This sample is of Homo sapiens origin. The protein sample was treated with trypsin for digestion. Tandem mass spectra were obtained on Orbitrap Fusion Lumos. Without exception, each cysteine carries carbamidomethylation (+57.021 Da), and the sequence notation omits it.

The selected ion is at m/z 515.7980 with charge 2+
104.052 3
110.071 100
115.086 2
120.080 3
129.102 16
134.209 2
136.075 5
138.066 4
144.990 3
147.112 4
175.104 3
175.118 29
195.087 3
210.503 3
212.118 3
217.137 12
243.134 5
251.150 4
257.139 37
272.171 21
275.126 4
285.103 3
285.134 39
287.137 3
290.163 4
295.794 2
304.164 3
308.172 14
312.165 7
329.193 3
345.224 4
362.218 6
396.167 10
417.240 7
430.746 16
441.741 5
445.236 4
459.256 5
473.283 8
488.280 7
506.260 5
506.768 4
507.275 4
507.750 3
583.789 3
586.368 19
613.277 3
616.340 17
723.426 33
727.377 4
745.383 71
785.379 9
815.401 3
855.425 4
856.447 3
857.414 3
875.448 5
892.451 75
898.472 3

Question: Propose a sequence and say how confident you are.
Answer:
#1 LGHHLQGLR [very high]

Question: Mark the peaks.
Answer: 175.118 y(1), 345.224 y(3), 473.283 y(4), 586.368 y(5), 723.426 y(6), 362.218 y(6)++, 430.746 y(7)++, 459.256 y(8)++, 308.172 b(3), 445.236 b(4), 290.163 b(3)-H2O, 110.071 H immonium
Further peaks fit a co-eluting peptide: HFEQAIER (2+, m/z 515.26): 285.134 b(2), 304.164 y(2), 488.280 y(4), 613.277 b(5), 616.340 y(5), 745.383 y(6), 892.451 y(7)